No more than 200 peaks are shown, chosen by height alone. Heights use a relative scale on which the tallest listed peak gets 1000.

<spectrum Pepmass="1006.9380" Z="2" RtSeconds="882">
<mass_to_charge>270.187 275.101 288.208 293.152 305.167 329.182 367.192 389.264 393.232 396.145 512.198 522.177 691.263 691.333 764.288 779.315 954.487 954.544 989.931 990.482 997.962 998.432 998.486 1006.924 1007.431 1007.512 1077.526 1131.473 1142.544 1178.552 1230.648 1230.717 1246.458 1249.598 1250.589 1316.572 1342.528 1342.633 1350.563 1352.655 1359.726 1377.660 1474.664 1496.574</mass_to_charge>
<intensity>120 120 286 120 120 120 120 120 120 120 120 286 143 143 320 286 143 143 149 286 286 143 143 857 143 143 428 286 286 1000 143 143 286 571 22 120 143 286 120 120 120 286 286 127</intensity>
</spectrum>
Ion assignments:
- y10+, 1178.552
- y11+, 1249.598
- y9+, 1077.526
- b6+, 764.288
- y2+, 288.208
- b4+, 522.177
- y8+, 990.482
- y12+, 1377.660
- y13-NH3+, 1474.664
- p-NH3++, 998.432
- b2-NH3+, 275.101
ID: YQDDNQATSDEEEVTLR
Certainty: 90%
Modifications: none | Chemical formula: C81H125N23O37 | Mass error: +0.4 ppm | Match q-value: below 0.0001

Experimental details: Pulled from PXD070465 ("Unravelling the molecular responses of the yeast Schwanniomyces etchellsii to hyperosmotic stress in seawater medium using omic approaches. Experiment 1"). Experimental condition: organism: Schwanniomyces etchellsii; strain: CECT 11406; material: yeast cells. Proteolytic enzyme: trypsin. What were the spectra measured on? TripleTOF 6600+.